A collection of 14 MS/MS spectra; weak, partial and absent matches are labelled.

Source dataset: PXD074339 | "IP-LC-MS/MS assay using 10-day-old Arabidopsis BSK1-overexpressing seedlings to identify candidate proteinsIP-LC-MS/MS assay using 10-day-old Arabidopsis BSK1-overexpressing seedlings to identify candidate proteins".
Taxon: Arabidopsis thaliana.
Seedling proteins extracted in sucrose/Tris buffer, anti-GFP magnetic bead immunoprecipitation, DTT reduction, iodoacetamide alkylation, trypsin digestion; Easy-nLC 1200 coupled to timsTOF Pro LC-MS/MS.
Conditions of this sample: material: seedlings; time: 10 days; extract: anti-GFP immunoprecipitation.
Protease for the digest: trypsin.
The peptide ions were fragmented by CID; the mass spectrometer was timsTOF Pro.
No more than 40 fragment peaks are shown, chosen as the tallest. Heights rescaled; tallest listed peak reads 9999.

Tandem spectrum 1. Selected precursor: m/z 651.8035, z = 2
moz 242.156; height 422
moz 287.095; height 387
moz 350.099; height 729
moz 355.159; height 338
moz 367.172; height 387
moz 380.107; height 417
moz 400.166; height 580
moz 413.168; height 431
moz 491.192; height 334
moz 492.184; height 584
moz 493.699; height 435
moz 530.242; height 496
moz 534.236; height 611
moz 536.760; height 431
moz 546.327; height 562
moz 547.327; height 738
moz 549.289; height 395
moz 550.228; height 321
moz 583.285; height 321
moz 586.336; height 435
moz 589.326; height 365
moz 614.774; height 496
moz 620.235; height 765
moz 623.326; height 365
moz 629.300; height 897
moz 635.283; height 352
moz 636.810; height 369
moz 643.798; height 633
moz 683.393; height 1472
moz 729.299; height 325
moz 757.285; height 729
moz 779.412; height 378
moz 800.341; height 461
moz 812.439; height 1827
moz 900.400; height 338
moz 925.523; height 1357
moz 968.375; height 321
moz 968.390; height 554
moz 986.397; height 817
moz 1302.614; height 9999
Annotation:
* 546.327 = y6
* 683.393 = y7 +H
* 812.439 = y8 +E
* 925.523 = y9 +L
* 757.285 = b5
* 986.397 = b8 +AAS
* 493.699 = b8(2+)
* 968.375 = b8-H2O
* 534.236 = b9-H2O(2+)
* 350.099 = a2
* 1302.614 = prec
Matches:
* [+57.0215]-C[+57.0215]C[+57.0215]LEHAASVAK, 90%
Chemical formula: C52H87N17O18S2 | Bonds covered: 5 of 10 | Observed mass: 1301.592 Da

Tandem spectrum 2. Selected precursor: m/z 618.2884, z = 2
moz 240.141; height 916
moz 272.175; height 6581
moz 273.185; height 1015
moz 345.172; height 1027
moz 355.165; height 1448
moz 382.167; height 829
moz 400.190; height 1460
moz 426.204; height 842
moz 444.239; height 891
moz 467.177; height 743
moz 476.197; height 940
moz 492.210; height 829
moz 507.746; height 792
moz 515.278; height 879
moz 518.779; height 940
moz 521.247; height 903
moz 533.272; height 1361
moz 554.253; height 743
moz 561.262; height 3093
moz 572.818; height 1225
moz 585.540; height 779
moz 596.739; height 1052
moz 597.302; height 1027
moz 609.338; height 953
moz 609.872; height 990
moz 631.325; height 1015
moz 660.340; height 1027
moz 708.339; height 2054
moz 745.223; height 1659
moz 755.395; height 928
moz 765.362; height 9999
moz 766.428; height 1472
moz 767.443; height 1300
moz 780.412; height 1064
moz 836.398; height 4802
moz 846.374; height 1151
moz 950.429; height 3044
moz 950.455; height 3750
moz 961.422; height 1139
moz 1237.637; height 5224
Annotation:
* 272.175 = y2 +PR
* 561.262 = y5 +SSD
* 708.339 = y6 +F
* 765.362 = y7 +G
* 836.398 = y8 +A
* 950.429 = y9 +N
* 400.190 = b4
Matches:
* N[+0.9840]AVNAGFSSDPR, 90%
Chemical formula: C51H78N16O20 | Bonds covered: 6 of 11 | Observed mass: 1234.562 Da

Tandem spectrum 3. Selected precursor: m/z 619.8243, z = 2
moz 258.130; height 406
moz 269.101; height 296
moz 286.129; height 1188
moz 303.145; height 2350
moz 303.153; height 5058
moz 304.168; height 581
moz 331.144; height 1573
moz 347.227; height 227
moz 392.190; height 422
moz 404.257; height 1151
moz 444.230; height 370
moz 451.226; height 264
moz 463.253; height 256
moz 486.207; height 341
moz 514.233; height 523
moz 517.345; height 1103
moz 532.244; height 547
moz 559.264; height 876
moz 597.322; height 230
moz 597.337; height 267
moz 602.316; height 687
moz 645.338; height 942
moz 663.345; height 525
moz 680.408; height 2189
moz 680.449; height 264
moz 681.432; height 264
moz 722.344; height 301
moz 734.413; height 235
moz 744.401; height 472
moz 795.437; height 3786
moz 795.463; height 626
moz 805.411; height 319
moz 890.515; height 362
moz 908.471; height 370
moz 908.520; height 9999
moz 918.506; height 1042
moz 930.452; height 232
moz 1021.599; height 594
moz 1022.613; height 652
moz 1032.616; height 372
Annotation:
* 347.227 = y3 +TVK
* 404.257 = y4 +G
* 517.345 = y5 +L
* 680.408 = y6 +Y
* 795.437 = y7 +D
* 908.520 = y8 +L
* 1021.599 = y9 +I
* 331.144 = b2 +[+57.0215]-C[+57.0215]I
* 444.230 = b3 +L
* 559.264 = b4 +D
* 890.515 = y8-H2O
* 303.145 = a2
Matches:
* [+57.0215]-C[+57.0215]ILDYLGTVK, 90%
Chemical formula: C55H91N13O17S | Bonds covered: 7 of 9 | Observed mass: 1237.634 Da

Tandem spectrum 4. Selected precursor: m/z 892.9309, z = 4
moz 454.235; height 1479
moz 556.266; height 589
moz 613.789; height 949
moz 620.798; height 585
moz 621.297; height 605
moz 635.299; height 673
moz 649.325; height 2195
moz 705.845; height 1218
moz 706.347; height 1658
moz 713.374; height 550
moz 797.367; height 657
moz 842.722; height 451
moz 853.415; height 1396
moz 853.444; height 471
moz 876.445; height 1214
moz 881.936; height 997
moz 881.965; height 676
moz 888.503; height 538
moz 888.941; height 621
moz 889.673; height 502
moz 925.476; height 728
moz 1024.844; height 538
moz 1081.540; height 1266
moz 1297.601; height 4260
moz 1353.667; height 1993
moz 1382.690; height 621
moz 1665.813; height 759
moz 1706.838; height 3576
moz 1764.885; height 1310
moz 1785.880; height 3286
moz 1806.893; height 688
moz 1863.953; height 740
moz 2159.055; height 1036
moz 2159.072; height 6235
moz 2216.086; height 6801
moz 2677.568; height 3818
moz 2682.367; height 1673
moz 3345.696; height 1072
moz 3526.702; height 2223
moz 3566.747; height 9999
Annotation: no ion series assigned
Matches: none found
Observed mass: 3567.694 Da

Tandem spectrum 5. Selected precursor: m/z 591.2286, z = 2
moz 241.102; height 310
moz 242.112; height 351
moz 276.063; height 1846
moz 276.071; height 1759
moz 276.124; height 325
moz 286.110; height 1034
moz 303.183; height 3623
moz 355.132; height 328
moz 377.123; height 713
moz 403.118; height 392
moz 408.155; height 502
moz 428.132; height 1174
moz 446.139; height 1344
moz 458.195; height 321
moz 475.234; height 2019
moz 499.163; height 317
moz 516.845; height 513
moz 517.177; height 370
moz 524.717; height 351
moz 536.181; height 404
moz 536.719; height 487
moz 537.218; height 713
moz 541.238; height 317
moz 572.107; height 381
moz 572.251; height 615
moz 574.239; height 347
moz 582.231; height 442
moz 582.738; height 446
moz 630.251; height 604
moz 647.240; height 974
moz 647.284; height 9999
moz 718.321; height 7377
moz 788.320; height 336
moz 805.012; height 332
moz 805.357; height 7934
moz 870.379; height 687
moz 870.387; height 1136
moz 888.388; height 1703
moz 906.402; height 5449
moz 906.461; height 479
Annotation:
* 303.183 = y2 +QR
* 475.234 = y4 +GD
* 647.284 = y6 +GN[+0.9840]
* 718.321 = y7 +A
* 805.357 = y8 +S
* 906.402 = y9 +T
* 276.071 = b2 +DC[+57.0215]
* 377.123 = b3 +T
* 572.251 = y5-H2O
* 630.251 = y6-NH3
* 788.320 = y8-NH3
* 888.388 = y9-H2O
* 524.717 = y10-H2O(2+)
* 446.139 = b4-H2O
* 517.177 = b5-H2O
* 582.231 = prec-H2O(2+)
* 582.738 = prec-H2O(2+) isotope
Matches:
* DC[+57.0215]TSAGN[+0.9840]GDQR, 90%
Chemical formula: C42H68N16O22S | Bonds covered: 6 of 10 | Observed mass: 1180.443 Da

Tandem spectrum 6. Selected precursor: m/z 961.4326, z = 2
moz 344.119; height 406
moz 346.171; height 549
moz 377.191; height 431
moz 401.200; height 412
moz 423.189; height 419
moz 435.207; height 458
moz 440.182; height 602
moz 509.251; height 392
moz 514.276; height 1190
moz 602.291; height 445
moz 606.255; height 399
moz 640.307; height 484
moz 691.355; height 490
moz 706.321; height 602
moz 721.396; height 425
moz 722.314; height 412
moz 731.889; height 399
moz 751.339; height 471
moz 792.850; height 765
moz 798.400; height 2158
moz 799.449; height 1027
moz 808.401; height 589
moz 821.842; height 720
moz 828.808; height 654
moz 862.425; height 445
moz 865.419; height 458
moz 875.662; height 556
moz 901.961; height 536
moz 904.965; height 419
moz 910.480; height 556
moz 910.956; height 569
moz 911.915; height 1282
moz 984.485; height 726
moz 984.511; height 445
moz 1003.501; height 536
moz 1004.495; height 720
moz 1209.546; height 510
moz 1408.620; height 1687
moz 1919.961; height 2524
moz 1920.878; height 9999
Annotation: no ion series assigned
Matches: no peptide assigned
Observed mass: 1920.851 Da

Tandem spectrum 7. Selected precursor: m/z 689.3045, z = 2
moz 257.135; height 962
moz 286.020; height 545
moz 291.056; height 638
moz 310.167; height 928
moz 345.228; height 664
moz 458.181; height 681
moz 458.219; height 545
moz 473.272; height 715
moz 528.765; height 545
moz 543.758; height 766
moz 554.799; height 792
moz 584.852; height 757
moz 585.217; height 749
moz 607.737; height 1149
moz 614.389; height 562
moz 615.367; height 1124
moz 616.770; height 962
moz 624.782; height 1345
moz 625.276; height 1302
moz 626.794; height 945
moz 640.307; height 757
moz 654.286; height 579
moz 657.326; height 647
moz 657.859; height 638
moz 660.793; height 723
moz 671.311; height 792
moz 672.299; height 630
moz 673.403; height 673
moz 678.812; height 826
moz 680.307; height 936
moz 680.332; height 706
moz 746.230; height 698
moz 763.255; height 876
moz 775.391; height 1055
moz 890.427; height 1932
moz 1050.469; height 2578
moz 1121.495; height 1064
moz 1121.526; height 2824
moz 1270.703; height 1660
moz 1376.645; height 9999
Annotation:
* 615.367 = y6
* 775.391 = y7 +C[+57.0215]
* 890.427 = y8 +N[+0.9840]
* 1050.469 = y9 +C[+57.0215]
* 1121.495 = y10 +A
* 625.276 = y11(2+) +Q
* 763.255 = b6
* 616.770 = y11-NH3(2+)
* 585.217 = b5-H2O
* 746.230 = b6-NH3
* 680.307 = prec-H2O(2+)
Matches:
* QQAC[+57.0215]N[+0.9840]C[+57.0215]IQGAAR, 90%
Chemical formula: C52H88N20O20S2 | Bonds covered: 6 of 11 | Observed mass: 1376.594 Da

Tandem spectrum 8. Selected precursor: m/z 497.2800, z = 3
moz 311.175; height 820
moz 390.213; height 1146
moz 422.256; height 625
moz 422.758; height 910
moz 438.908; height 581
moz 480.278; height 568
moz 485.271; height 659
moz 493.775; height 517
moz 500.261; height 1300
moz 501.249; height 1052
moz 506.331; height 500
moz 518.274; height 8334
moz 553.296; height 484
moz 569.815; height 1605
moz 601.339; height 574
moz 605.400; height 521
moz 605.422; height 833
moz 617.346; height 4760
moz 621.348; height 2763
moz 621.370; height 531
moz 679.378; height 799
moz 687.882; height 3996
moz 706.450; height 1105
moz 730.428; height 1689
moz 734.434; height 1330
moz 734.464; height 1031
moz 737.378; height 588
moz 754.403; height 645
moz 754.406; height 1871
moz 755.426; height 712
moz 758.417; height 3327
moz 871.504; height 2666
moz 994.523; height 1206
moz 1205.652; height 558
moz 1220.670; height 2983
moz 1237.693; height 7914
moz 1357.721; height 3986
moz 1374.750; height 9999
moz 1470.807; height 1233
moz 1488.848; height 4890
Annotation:
* 390.213 = y3 +QSR
* 518.274 = y4 +Q
* 617.346 = y5 +V
* 754.403 = y6 +H
* 569.815 = y9(2+) +RVE
* 1237.693 = y10 +V
* 1374.750 = y11 +H
* 687.882 = y11(2+)
* 506.331 = b4
* 605.400 = b5 +V
* 734.434 = b6 +E
* 871.504 = b7 +H
* 500.261 = y4-H2O
* 501.249 = y4-NH3
* 737.378 = y6-NH3
* 1220.670 = y10-NH3
* 1357.721 = y11-NH3
* 706.450 = a6
Matches:
* IHVRVEHVQQSR with an M+2 precursor, 99%
Chemical formula: C63H106N24O18 | Bonds covered: 9 of 11 | Observed mass: 1488.818 Da (M+2 peak)

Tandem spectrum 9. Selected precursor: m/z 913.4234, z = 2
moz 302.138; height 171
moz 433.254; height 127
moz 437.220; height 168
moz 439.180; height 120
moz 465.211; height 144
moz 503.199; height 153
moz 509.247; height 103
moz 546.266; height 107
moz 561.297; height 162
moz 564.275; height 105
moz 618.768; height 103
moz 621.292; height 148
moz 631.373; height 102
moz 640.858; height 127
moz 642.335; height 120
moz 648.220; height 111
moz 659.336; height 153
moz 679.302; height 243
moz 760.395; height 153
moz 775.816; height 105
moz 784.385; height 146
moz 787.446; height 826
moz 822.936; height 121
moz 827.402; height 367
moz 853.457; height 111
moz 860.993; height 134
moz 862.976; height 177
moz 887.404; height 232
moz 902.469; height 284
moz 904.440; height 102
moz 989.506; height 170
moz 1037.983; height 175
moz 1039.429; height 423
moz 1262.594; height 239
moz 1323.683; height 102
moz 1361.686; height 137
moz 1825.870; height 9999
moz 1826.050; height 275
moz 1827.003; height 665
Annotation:
* 433.254 = y4
* 787.446 = y7 +PEK
* 902.469 = y8 +D
* 989.506 = y9 +S
* 1262.594 = y12 +DSA
* 1361.686 = y13 +V
* 827.402 = y15(2+) +EY
* 302.138 = b3 +TAE
* 465.211 = b4 +Y
* 564.275 = b5 +V
* 679.302 = b6 +D
* 1039.429 = b10
* 546.266 = b5-H2O
* 904.440 = prec-H2O(2+)
* 1825.870 = prec
Matches:
* TAEYVDSASDPEKQTGK, 90%
Chemical formula: C76H120N20O32 | Bonds covered: 9 of 16 | Observed mass: 1824.832 Da

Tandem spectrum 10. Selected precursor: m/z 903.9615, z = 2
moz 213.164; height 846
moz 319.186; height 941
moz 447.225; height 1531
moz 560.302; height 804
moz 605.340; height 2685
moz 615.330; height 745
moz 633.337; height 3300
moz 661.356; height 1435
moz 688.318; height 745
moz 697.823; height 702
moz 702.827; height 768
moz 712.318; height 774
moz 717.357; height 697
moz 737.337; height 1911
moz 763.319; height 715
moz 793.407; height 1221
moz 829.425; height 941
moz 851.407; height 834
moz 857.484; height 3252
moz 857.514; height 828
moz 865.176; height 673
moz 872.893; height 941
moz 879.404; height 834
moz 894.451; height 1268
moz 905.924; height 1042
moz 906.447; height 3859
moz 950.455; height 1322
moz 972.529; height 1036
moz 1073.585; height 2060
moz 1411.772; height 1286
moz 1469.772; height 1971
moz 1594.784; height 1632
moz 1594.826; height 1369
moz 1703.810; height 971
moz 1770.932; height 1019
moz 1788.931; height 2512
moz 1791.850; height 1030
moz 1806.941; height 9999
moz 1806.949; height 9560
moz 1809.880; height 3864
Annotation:
* 447.225 = y3 +E[+57.0215]NK
* 560.302 = y4 +I
* 661.356 = y5 +T
* 857.484 = y7 +PV
* 972.529 = y8 +D
* 1594.784 = y14
* 213.164 = b2 +LV
* 633.337 = b6
* 950.455 = b9 +TTD
* 615.330 = b6-H2O
* 605.340 = a6
* 1806.941 = prec
Matches:
* LVESGFTTDPVTIE[+57.0215]NK, 35%
* other, 65%
Observed mass: 1805.908 Da

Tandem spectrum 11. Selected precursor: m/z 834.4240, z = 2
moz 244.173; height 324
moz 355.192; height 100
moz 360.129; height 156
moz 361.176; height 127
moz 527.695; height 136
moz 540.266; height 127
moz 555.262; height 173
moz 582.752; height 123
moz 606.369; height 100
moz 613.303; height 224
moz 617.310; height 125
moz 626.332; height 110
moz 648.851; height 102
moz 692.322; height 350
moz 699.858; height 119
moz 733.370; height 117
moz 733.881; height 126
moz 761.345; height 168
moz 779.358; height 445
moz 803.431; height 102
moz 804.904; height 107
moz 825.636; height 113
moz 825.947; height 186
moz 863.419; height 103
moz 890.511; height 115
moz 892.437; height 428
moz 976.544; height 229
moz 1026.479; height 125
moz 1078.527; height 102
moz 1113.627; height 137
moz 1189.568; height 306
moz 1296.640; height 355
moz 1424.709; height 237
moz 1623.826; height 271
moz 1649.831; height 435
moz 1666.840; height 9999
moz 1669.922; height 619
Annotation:
* 244.173 = y2 +PK
* 976.544 = y8
* 555.262 = b5
* 692.322 = b6 +H
* 779.358 = b7 +S
* 892.437 = b8 +L
* 1078.527 = b9 +W
* 613.303 = b10(2+) +F
* 1296.640 = b11 +A
* 1424.709 = b12 +Q
* 761.345 = b7-H2O
Matches:
* TTQSHHSLWFAQPK, 90%
Chemical formula: C76H110N22O21 | Bonds covered: 8 of 13 | Protein: Small ribosomal subunit protein uS3c (rps3, P56798) | Protein's organism: Arabidopsis thaliana | Observed mass: 1666.833 Da

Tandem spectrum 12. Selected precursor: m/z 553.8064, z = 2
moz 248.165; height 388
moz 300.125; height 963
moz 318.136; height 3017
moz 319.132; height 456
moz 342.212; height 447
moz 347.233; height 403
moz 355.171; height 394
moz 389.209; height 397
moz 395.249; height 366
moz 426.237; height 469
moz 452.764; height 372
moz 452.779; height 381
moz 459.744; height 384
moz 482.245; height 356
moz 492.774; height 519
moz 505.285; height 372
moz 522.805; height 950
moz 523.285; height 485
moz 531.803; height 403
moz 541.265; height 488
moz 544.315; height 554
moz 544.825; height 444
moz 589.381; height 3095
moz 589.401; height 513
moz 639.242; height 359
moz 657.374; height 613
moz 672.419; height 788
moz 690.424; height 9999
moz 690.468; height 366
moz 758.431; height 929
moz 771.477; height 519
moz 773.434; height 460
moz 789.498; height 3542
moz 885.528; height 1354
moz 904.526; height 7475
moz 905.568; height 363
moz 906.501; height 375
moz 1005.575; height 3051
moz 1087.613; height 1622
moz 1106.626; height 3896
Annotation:
* 248.165 = y2 +TK
* 347.233 = y3 +V
* 589.381 = y5 +GK[+57.0215]
* 690.424 = y6 +T
* 789.498 = y7 +V
* 395.249 = y7(2+)
* 904.526 = y8 +D
* 452.764 = y8(2+)
* 1005.575 = y9 +T
* 318.136 = b3 +TTD
* 672.419 = y6-H2O
* 771.477 = y7-H2O
* 300.125 = b3-H2O
* 1106.626 = prec
Matches:
* TTDVTGK[+57.0215]VTK, 75%
* other, 25%
Observed mass: 1105.598 Da

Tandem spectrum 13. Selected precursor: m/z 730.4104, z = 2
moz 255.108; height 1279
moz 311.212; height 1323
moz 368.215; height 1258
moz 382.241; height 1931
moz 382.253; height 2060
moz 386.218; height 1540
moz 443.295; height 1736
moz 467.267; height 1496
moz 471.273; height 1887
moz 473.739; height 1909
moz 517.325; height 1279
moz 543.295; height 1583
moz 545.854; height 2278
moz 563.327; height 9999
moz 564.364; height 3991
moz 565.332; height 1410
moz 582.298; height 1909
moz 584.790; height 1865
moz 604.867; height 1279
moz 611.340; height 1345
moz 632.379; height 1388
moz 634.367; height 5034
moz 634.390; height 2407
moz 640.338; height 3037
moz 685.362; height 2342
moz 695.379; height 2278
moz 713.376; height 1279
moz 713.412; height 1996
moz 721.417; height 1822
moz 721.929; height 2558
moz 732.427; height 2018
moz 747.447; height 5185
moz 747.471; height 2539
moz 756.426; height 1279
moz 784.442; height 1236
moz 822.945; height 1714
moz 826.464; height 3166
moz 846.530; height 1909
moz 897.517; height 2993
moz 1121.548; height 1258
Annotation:
* 563.327 = y4
* 634.367 = y5 +A
* 747.447 = y6 +L
* 846.530 = y7 +V
* 713.376 = b7
* 826.464 = b8 +L
* 897.517 = b9 +A
* 695.379 = b7-H2O
* 721.417 = prec-H2O(2+)
Matches:
* LGSQLDVLAPVK[+57.0215]Y, 35%
* other, 65%
Observed mass: 1458.806 Da

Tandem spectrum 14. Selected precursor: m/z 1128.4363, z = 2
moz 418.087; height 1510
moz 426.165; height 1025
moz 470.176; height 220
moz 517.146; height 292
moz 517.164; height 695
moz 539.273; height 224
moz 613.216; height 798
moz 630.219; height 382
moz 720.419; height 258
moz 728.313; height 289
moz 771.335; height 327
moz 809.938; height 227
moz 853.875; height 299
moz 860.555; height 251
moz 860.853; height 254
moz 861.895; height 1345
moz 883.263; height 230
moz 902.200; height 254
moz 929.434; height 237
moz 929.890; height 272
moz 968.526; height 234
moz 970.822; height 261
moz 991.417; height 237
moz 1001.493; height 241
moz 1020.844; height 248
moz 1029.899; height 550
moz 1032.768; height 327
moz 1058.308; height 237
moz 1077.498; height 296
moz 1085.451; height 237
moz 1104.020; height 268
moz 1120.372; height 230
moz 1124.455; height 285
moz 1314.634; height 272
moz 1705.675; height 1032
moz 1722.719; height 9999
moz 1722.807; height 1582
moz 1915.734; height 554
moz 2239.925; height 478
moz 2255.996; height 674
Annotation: no ion series assigned
Matches: no reliable match
Observed mass: 2254.858 Da